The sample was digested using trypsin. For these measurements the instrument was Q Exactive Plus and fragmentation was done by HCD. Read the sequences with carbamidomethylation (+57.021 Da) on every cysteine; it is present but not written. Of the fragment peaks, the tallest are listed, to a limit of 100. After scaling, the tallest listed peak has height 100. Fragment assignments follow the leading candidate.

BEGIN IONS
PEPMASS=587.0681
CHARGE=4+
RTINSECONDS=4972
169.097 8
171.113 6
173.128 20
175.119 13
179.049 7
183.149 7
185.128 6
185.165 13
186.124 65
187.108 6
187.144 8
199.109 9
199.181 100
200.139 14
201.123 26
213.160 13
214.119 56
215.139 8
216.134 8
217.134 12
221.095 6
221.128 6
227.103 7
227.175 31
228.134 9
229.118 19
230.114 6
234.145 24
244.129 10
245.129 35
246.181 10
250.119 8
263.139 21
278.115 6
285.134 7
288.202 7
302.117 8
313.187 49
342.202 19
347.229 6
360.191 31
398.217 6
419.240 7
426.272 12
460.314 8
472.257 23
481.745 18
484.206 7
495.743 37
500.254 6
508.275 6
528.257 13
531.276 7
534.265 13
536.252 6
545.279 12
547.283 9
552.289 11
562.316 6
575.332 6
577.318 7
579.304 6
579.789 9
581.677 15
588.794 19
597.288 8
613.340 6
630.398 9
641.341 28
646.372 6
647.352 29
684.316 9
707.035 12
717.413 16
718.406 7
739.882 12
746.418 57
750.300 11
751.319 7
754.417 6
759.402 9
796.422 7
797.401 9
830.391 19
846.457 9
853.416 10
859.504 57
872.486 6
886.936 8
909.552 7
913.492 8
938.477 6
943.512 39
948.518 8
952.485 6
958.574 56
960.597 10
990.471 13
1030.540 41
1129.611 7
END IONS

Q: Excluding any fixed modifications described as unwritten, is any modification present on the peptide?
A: Nope.

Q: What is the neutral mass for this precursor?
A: It is 2344.243 Da, since (m/z − 1.00728) × 4 gives that value.

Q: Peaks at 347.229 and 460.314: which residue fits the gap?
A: The residue mass of leucine or isoleucine (L/I) is 113.084, which matches the gap of 113.085.

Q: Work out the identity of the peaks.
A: 234.145 = y2, 347.229 = y3, 460.314 = y4, 575.332 = y5, 646.372 = y6, 717.413 = y7, 846.457 = y8, 943.512 = y9, 472.257 = y9 2+, 1030.540 = y10, 1129.611 = y11, 739.882 = y14 2+, 796.422 = y15 2+, 531.276 = y15 3+, 938.477 = y17 2+, 707.035 = y20 3+, 227.175 = b2, 754.417 = b7, 216.134 = y2-H2O, 199.181 = a2, 244.129 = SGV internal, 342.202 = DLI internal, 398.217 = FHI internal, 484.206 = PEAAD internal, 597.288 = PEAADL internal

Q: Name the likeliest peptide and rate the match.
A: IISGVFHIPDHVSPEAADLISK
Match confidence: 99%

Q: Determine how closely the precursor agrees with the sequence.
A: The theoretical m/z is 587.0680, which gives an error of +0.3 ppm.

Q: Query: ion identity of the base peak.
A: The ion observed at m/z 199.181 is a2. It represents the first 2 residues (II), charge 1+, minus CO.

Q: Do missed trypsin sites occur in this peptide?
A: No, none.